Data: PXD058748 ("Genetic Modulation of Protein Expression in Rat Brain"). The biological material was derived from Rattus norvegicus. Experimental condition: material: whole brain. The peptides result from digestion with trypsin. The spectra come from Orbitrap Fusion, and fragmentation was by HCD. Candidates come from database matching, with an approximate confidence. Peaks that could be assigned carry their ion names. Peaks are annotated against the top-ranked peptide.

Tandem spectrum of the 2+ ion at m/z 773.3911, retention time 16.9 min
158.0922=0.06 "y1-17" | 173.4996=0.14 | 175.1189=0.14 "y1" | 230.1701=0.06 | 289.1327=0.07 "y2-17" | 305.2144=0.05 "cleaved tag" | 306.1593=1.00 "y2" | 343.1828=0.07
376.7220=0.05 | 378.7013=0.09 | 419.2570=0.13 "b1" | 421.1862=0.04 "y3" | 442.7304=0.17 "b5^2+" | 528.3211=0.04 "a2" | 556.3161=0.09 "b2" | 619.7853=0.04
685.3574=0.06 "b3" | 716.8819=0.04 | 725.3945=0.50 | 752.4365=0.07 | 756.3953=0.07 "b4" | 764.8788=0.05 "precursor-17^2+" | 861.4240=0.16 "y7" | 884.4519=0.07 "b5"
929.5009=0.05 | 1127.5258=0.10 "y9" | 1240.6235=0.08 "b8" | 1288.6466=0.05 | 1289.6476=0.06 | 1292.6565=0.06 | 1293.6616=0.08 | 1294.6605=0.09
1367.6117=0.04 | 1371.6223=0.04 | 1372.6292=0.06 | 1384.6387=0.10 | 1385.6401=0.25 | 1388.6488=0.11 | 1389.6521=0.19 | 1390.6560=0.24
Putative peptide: (tmtpro)-NHEAQIQDMR
Match confidence: confident
Modifications: a TMTpro tag on the N-terminus; Elemental formula: C57[13C]7H105N19[15N]2O21S; Error: -0.9 ppm; Cleavages seen: 8 of 9; From protein: Myosin-10 (Myh10, Q9JLT0); Position in protein: 1189-1198; Taxon: Rattus norvegicus; Neutral mass: 1544.768 Da; Stretches of unproven order: I6-Q7